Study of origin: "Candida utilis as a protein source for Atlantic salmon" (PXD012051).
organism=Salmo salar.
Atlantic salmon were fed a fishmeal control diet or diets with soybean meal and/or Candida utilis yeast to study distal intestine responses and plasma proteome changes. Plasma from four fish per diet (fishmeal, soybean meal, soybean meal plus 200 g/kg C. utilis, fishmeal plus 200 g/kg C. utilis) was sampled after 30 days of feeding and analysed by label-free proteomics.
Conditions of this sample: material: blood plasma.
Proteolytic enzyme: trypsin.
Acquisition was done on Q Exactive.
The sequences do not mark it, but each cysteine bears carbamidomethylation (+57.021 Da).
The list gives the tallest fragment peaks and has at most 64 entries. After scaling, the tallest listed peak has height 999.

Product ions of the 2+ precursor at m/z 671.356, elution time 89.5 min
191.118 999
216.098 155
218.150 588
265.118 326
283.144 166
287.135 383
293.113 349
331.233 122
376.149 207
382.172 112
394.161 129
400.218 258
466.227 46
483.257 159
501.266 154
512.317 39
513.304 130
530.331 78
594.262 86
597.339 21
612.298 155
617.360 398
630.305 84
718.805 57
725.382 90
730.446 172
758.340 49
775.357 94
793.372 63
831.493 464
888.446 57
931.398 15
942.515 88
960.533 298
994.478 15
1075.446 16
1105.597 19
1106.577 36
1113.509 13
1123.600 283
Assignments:
191.118  a2+
216.098  internal SQ
218.150  y2+
265.118  internal YE-CO
287.135  internal SQA
293.113  internal YE
331.233  y3+
376.149  internal YET-H2O
382.172  b3+
394.161  internal YET
400.218  internal ISQA
513.304  y5-NH3+
530.331  y5+
594.262  b5-H2O+
617.360  y6+
730.446  y7+
831.493  y8+
942.515  y9-H2O+
960.533  y9+
1105.597  y10-H2O+
1106.577  y10-NH3+
1123.600  y10+
Candidate sequences:
1. AFYETISQAIKA (confidence 0.99)
Theoretical neutral mass: 1340.6976 Da
Explained intensity: 81%
From protein: Apolipoprotein A-I (APOA1, B5XBH3)
Position in protein: 251-262
Species: Salmo salar
Observed mass: 1340.697 Da
Termini: one end was not made by the enzyme